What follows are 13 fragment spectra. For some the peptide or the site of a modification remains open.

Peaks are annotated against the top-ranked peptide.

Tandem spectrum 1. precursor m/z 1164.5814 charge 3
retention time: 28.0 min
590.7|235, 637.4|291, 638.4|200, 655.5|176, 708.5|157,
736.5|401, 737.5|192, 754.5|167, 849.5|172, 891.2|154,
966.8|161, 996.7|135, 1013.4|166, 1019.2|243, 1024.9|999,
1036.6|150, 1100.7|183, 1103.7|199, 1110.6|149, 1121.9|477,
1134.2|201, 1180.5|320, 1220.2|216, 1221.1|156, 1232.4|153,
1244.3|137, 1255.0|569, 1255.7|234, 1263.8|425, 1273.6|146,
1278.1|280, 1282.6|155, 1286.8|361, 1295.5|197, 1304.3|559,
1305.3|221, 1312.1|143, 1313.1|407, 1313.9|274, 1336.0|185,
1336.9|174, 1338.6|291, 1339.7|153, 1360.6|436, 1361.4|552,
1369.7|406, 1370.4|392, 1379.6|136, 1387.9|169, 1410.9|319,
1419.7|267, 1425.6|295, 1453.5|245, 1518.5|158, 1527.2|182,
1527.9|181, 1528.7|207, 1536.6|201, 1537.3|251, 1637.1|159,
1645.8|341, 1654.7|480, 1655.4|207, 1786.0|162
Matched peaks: 1180.5 [y8], 1220.2 [y20(2+)], 1263.8 [y21(2+)], 1313.1 [y22(2+)], 1369.7 [y23(2+)], 1419.7 [y24(2+)], 1536.6 [y26(2+)], 1024.9 [y26(3+)], 1121.9 [y28(3+)], 1255.7 [b11], 1304.3 [b23(2+)], 1360.6 [b24(2+)], 1425.6 [b25(2+)], 1654.7 [b28(2+)], 1379.6 [y10-NH3], 637.4 [b5-H2O], 754.5 [b6 or y5-H2O]
Candidate: EYQPHVIVSTTGPNPFNTLTDR(+10.01)ELEEYR(+10.01)R(+10.01), 0.90
Mass error: -1.0 ppm

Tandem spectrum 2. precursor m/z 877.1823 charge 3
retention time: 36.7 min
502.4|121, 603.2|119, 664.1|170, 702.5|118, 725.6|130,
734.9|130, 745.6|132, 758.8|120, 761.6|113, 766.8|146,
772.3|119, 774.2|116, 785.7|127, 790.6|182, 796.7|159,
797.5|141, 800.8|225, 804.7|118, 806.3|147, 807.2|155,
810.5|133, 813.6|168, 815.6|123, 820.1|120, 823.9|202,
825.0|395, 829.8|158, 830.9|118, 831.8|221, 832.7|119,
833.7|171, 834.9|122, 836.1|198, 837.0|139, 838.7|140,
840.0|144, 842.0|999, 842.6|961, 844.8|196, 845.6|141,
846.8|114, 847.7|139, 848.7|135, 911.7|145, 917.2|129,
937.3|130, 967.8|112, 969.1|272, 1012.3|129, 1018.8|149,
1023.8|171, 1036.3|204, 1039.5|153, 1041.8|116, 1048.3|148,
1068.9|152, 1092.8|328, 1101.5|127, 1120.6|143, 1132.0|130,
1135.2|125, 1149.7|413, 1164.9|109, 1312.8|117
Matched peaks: 911.7 [y7], 844.8 [y15(2+)], 1120.6 [y20(2+)], 502.4 [b4], 813.6 [b7]
Candidate: QFILLTPQSMSSLPSSKLIRILR as its M+1 isotope, 0.45

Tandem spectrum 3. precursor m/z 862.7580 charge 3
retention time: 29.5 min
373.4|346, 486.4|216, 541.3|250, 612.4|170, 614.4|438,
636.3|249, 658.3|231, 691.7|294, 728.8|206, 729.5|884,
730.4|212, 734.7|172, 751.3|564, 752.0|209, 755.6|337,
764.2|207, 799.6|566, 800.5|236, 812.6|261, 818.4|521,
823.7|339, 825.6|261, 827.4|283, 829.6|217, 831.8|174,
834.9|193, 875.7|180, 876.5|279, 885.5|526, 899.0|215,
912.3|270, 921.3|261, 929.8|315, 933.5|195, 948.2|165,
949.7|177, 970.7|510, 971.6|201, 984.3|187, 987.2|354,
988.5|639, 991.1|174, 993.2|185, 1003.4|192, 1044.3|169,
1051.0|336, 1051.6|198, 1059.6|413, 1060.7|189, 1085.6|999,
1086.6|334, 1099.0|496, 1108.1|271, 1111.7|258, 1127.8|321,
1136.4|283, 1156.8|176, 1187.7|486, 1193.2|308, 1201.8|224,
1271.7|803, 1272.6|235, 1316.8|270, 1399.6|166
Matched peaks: 373.4 [y3], 486.4 [y4], 614.4 [y5], 729.5 [y6], 970.7 [y8], 1085.6 [y9], 1271.7 [y10], 1399.6 [y11], 818.4 [b7], 988.5 [b9], 1059.6 [b10], 1187.7 [b11], 658.3 [b12(2+)], 751.3 [b13(2+)], 929.8 [b16(2+)], 987.2 [b17(2+)], 1051.0 [b18(2+)], 1136.4 [b20(2+)], 1201.8 [b21(2+)], 825.6 [y7-NH3], 730.4 [y6+i], 971.6 [y8+i], 1060.7 [b10+i], 1086.6 [y9+i], 1272.6 [y10+i]
Candidate: YTEHSTVGLAQQWDQLDQLGMR(+10.01), 0.99
Mass error: +12.1 ppm

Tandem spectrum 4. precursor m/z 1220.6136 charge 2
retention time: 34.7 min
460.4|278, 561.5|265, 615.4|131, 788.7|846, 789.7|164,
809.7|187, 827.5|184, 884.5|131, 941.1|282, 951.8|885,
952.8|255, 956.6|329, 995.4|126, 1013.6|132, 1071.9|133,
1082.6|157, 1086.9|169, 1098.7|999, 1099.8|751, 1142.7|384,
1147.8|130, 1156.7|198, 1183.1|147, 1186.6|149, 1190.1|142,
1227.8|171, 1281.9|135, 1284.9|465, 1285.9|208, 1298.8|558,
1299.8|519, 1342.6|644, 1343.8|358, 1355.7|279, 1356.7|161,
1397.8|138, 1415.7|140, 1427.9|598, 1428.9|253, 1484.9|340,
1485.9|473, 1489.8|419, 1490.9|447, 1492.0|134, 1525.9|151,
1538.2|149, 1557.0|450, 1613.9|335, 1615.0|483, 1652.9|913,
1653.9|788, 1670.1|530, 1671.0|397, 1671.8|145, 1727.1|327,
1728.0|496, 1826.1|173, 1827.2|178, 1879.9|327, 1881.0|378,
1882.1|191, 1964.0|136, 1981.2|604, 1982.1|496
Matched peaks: 460.4 [y4], 561.5 [y5], 788.7 [y7], 951.8 [y8], 1098.7 [y9], 1227.8 [y10], 1298.8 [y11], 1427.9 [y12], 1557.0 [y13], 1670.1 [y14], 1826.1 [y16], 615.4 [b5], 884.5 [b8], 1013.6 [b9], 1142.7 [b10], 1342.6 [b12], 1489.8 [b13], 1652.9 [b14], 1879.9 [b16], 1981.2 [b17], 1281.9 [y11-NH3], 1964.0 [b17-NH3], 789.7 [y7+i], 952.8 [y8+i], 1099.8 [y9+i], 1299.8 [y11+i], 1343.8 [b12+i], 1428.9 [y12+i], 1490.9 [b13+i], 1653.9 [b14+i], 1671.0 [y14+i], 1827.2 [y16+i], 1881.0 [b16+i], 1982.1 [b17+i]
Candidate: (+57.02)-DLAEEGVLEEAEFYNITSLIK, 0.35 or DLAE(+57.02)EGVLEEAEFYNITSLIK, 0.10 or DLAEE(+57.02)GVLEEAEFYNITSLIK, 0.10 or D(+57.02)LAEEGVLEEAEFYNITSLIK, 0.05

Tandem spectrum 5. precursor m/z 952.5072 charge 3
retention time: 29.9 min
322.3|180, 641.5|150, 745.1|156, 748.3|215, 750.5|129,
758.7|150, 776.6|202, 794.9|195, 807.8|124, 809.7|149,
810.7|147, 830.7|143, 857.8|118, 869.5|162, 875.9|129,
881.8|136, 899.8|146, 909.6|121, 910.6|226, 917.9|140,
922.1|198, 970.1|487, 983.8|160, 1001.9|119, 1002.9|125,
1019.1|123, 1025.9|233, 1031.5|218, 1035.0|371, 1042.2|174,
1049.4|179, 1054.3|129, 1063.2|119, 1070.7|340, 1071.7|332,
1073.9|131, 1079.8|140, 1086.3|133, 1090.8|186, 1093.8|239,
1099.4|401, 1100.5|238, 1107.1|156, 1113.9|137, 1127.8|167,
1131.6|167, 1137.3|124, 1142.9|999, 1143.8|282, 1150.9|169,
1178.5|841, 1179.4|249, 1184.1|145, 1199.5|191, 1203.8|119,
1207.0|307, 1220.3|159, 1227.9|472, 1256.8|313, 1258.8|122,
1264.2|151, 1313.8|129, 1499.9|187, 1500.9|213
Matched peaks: 776.6 [y7], 1002.9 [y9], 1073.9 [y10], 1499.9 [y14], 750.5 [y14(2+)], 857.8 [y16(2+)], 970.1 [y19(2+)], 1035.0 [y20(2+)], 1099.4 [y21(2+)], 1142.9 [y22(2+)], 1178.5 [y23(2+)], 1227.9 [y24(2+)], 1313.8 [y26(2+)], 1256.8 [y12-NH3], 1025.9 [y20-H2O(2+)], 641.5 [b7-H2O or y19-H2O(3+)], 1500.9 [y14+i]
Candidate: TQTAVASEEGPATLPEAEALLAQHAALR(+10.01), 0.90
Mass error: +10.4 ppm

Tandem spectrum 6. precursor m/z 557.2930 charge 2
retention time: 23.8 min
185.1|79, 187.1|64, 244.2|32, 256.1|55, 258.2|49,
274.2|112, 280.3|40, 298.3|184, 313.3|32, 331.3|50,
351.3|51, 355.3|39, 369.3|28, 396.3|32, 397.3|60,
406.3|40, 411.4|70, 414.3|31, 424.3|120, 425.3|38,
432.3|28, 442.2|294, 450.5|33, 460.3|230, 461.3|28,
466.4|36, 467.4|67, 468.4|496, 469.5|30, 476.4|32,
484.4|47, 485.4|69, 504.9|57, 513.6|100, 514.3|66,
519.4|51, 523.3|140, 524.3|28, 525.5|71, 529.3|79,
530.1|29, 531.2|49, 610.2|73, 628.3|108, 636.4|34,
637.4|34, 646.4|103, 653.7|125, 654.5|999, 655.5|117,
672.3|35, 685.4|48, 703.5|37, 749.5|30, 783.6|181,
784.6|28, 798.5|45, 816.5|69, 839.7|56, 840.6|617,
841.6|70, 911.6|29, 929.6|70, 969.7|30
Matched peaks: 185.1 [y1], 298.3 [y2], 411.4 [y3], 468.4 [y4], 654.5 [y6], 783.6 [y7], 840.6 [y8], 969.7 [y9], 274.2 [b3], 331.3 [b4], 460.3 [b5], 646.4 [b7], 816.5 [b9], 929.6 [b10], 280.3 [y2-H2O], 450.5 [y4-H2O], 636.4 [y6-H2O], 256.1 [b3-H2O], 313.3 [b4-H2O], 442.2 [b5-H2O], 628.3 [b7-H2O], 685.4 [b8-H2O], 798.5 [b9-H2O], 911.6 [b10-H2O], 432.3 [a5], 461.3 [b5+i], 469.5 [y4+i], 655.5 [y6+i], 784.6 [y7+i], 841.6 [y8+i]
Candidate: SGEGEVSGLLR(+10.01), 0.85 or SGEGESVGLLR(+10.01), 0.10
Mass error: +1.2 ppm

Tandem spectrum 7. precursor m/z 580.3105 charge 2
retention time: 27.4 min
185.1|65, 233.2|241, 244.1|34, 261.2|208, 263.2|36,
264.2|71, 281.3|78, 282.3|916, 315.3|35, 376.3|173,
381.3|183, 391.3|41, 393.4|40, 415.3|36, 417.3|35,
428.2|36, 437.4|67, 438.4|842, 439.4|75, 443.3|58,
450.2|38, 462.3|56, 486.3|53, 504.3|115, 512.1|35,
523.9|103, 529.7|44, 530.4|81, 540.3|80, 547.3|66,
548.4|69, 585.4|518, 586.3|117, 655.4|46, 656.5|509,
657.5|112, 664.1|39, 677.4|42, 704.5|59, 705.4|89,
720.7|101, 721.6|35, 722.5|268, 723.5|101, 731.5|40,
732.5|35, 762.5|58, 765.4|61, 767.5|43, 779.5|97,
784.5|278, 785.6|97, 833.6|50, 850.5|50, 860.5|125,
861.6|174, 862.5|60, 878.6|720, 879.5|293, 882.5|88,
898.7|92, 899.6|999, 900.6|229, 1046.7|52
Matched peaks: 185.1 [y1], 282.3 [y2], 381.3 [y3], 438.4 [y4], 585.4 [y5], 656.5 [y6], 784.5 [y7], 899.6 [y8], 1046.7 [y9], 523.9 [y9(2+)], 261.2 [b2], 376.3 [b3], 504.3 [b4], 722.5 [b6], 779.5 [b7], 878.6 [b8], 264.2 [y2-H2O], 767.5 [y7-NH3], 882.5 [y8-NH3], 486.3 [b4-H2O], 704.5 [b6-H2O], 705.4 [b6-NH3], 762.5 [b7-NH3], 860.5 [b8-H2O], 861.6 [b8-NH3], 233.2 [a2], 850.5 [a8], 439.4 [y4+i], 586.3 [y5+i], 657.5 [y6+i], 723.5 [b6+i], 785.6 [y7+i], 862.5 [b8-NH3+i], 879.5 [b8+i], 900.6 [y8+i]
Candidate: LFDQAFGVPR(+10.01), 0.99
Mass error: +0.3 ppm

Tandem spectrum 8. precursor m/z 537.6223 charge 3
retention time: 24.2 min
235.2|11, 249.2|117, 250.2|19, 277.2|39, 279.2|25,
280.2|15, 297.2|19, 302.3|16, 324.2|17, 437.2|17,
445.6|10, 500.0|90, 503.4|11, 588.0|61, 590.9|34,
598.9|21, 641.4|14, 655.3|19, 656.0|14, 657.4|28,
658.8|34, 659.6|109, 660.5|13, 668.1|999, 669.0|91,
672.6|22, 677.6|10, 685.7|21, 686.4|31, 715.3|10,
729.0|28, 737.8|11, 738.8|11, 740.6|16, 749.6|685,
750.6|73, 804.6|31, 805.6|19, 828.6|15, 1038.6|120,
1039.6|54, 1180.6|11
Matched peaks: 657.4 [y5], 804.6 [y6], 1038.6 [y8], 588.0 [y9(2+)], 668.1 [y10(2+)], 749.6 [y11(2+)], 500.0 [y11(3+)], 277.2 [b2], 598.9 [b9(2+)], 729.0 [b11(2+)], 659.6 [y10-NH3(2+)], 249.2 [a2], 805.6 [y6+i], 1039.6 [y8+i]
Candidate: IYC(+57.02)K(+8.01)PHFNQLFK(+8.01), 0.99
Mass error: +2.5 ppm

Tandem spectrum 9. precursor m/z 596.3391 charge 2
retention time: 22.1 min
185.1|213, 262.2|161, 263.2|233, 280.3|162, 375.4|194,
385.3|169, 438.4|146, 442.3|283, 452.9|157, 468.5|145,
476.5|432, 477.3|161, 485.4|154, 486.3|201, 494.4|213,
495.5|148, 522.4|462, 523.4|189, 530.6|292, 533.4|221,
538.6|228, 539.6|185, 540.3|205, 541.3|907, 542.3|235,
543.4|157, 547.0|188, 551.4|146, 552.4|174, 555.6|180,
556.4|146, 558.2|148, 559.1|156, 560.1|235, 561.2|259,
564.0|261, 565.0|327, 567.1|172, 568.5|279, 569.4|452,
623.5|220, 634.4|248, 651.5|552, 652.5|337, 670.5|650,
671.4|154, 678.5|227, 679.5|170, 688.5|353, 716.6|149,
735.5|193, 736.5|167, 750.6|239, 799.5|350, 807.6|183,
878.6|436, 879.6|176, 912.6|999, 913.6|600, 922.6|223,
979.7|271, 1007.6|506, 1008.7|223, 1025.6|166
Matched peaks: 185.1 [y1], 385.3 [y3], 442.3 [y4], 541.3 [y5], 670.5 [y6], 799.5 [y7], 912.6 [y8], 280.3 [b2], 522.4 [b4], 651.5 [b5], 750.6 [b6], 807.6 [b7], 878.6 [b8], 1007.6 [b9], 263.2 [b2-NH3], 375.4 [b3-H2O], 634.4 [b5-NH3], 494.4 [a4], 623.5 [a5], 979.7 [a9], 262.2 [b2-H2O or y5-H2O(2+)], 542.3 [y5+i], 671.4 [y6+i], 879.6 [b8+i], 913.6 [y8+i], 1008.7 [b9+i]
Candidate: LR(+10.01)LEEVGAER(+10.01), 0.99
Mass error: +9.6 ppm

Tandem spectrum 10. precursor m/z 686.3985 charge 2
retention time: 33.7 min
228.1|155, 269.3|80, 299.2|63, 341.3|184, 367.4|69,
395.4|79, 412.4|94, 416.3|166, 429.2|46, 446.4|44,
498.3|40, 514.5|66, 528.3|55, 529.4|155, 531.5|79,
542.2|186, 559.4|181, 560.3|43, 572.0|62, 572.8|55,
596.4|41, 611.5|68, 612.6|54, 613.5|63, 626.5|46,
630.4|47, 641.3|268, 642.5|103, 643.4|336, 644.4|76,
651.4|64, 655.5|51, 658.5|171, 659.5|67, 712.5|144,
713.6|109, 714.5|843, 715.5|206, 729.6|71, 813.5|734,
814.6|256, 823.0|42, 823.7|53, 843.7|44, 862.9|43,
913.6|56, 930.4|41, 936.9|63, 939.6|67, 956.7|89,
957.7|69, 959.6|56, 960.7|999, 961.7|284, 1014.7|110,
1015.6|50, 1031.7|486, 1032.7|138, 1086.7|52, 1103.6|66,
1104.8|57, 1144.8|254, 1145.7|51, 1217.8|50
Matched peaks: 269.3 [y2], 416.3 [y3], 529.4 [y4], 643.4 [y5], 714.5 [y6], 813.5 [y7], 960.7 [y8], 1031.7 [y9], 1144.8 [y10], 228.1 [b2], 341.3 [b3], 412.4 [b4], 559.4 [b5], 658.5 [b6], 729.6 [b7], 843.7 [b8], 956.7 [b9], 1103.6 [b10], 1217.8 [b11], 626.5 [y5-NH3], 1014.7 [y9-NH3], 395.4 [b4-NH3], 712.5 [b7-NH3], 939.6 [b9-NH3], 1086.7 [b10-NH3], 531.5 [a5], 560.3 [b5+i], 644.4 [y5+i], 659.5 [b6+i], 715.5 [y6+i], 814.6 [y7+i], 957.7 [b9+i], 961.7 [y8+i], 1015.6 [y9-NH3+i], 1032.7 [y9+i], 1104.8 [b10+i], 1145.7 [y10+i]
Candidate: LNLAFVANLFNK(+8.01), 0.99
Mass error: +1.7 ppm

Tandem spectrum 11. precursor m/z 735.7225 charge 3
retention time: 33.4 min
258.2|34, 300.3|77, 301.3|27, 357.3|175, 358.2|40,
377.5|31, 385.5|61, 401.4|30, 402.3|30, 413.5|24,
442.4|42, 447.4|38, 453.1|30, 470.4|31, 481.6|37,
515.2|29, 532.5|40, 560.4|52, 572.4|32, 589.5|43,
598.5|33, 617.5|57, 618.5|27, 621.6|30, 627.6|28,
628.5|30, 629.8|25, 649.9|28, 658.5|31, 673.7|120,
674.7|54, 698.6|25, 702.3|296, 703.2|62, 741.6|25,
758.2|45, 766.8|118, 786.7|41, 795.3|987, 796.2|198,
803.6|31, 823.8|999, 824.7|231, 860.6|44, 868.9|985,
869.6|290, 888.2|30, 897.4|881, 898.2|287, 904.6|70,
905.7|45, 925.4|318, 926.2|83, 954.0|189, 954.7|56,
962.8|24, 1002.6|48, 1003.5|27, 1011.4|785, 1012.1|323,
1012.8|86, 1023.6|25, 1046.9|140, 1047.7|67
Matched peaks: 627.6 [y5], 741.6 [y6], 904.6 [y7], 673.7 [y11(2+)], 766.8 [y12(2+)], 795.3 [y13(2+)], 868.9 [y14(2+)], 925.4 [y15(2+)], 357.3 [b3], 470.4 [b4], 617.5 [b5], 860.6 [b7], 358.2 [b3+i], 618.5 [b5+i], 905.7 [y7+i]
Candidate: (+57.02)-LADLFGWSQLIYNHITTR, 0.35 or LAD(+57.02)LFGWSQLIYNHITTR, 0.25 or LADLFGWSQLIYNH(+57.02)ITTR, 0.05

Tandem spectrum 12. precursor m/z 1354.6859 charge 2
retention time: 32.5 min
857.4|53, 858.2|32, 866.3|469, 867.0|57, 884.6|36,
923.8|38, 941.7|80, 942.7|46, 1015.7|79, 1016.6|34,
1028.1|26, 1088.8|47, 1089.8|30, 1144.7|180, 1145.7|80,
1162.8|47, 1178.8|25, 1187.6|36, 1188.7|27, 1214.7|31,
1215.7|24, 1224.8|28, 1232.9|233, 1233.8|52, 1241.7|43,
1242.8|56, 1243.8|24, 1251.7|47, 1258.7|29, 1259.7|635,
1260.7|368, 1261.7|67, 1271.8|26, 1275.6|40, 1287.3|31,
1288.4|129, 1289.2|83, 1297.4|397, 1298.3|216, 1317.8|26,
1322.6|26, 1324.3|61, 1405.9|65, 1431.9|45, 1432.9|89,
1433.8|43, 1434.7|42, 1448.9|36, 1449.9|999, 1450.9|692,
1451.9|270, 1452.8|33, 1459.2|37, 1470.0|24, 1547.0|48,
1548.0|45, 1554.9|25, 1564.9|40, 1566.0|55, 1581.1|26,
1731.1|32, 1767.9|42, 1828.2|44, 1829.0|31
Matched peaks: 884.6 [y7], 941.7 [y8], 1088.8 [y9], 1251.7 [y10], 1449.9 [y12], 1564.9 [y13], 1731.1 [y14], 866.3 [y14(2+)], 1232.9 [y21(2+)], 1297.4 [y22(2+)], 1144.7 [b10], 1259.7 [b11], 1767.9 [b15], 1431.9 [y12-H2O], 1432.9 [y12-NH3], 1547.0 [y13-H2O], 1828.2 [y15-H2O], 1288.4 [y22-H2O(2+)], 1241.7 [b11-H2O], 942.7 [y8+i], 1089.8 [y9+i], 1145.7 [b10+i], 1260.7 [b11+i], 1433.8 [y12-NH3+i], 1450.9 [y12+i]
Candidate: DETGAYLIDR(+10.01)DPTYFGPVLNYLR(+10.01), 0.90
Mass error: +6.5 ppm

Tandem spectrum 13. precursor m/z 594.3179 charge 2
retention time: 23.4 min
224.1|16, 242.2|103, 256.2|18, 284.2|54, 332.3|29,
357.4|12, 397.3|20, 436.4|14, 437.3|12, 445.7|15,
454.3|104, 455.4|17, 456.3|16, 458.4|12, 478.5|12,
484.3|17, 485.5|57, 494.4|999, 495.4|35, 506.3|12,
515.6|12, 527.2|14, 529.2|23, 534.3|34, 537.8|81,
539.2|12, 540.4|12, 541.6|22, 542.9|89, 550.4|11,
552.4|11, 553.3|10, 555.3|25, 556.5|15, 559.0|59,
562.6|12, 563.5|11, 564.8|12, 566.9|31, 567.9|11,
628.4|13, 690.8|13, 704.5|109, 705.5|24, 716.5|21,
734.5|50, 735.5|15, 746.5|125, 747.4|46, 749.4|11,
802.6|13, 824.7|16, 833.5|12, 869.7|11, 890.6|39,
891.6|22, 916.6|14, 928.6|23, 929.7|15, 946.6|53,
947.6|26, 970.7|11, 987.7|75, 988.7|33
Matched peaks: 242.2 [y2], 454.3 [y4], 704.5 [y6], 890.6 [y7], 987.7 [y8], 494.4 [y8(2+)], 537.8 [y9(2+)], 734.5 [b6], 946.6 [b8], 485.5 [y8-H2O(2+)], 716.5 [b6-H2O], 928.6 [b8-H2O], 455.4 [y4+i], 705.5 [y6+i], 735.5 [b6+i], 891.6 [y7+i], 929.7 [b8-H2O+i], 947.6 [b8+i], 988.7 [y8+i]
Candidate: LSPWIHPDSK(+8.01), 0.99
Mass error: -1.1 ppm

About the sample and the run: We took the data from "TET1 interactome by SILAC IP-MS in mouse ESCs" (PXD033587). The material is from Mus musculus. The sample: material: embryonic stem cells; silac mix: empty vector IP (light) vs Tet1 FLAG IP (heavy). The proteins underwent trypsin digestion. How were the spectra acquired? On LTQ Orbitrap Velos, using CID. Fragment tolerance: 0.5 m/z.